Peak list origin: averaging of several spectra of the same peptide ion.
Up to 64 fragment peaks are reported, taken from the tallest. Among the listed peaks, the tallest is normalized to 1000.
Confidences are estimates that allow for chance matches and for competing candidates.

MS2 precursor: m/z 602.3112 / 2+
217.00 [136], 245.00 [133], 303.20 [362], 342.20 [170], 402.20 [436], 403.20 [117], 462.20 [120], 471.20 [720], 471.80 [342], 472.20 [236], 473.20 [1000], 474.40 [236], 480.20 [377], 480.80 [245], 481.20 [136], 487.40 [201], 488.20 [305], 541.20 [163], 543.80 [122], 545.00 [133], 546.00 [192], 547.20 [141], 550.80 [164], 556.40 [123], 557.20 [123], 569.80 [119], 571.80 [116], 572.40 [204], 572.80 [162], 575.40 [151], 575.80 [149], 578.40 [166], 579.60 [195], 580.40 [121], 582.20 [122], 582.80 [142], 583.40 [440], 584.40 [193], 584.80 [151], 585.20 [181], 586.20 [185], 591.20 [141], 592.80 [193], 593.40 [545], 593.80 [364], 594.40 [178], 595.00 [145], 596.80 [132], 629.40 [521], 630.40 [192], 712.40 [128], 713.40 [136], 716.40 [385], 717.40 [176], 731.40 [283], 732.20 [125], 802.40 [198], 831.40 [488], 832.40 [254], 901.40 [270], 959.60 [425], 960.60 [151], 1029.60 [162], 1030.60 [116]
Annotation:
  245.00 b2
  303.20 y2
  402.20 y3
  403.20 y3 iso1
  471.20 b4-NH3
  473.20 y4
  474.40 y4 iso1
  480.20 y9 2+
  488.20 b4
  546.00 y10 2+
  557.20 b5-H2O
  572.40 y5
  575.40 b5
  593.40 parent-H2O 2+
  629.40 y6
  630.40 y6 iso1
  713.40 b7-H2O
  716.40 y7
  717.40 y7 iso1
  731.40 b7
  802.40 b8
  831.40 y8
  832.40 y8 iso1
  901.40 b9
  959.60 y9
  960.60 y9 iso1
  1029.60 b10
  1030.60 b10 iso1
Best hit: LMQDSGVAVQR
Probability: 99%
Chemical formula: C49H86N16O17S
Cleavages seen: 10 of 10
Order not fixed by the main ion series: none

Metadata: The sample analysed here came from Danio rerio. MS2 fragmentation method: CID. Fragments were measured at unit resolution, so match them within 0.5 m/z.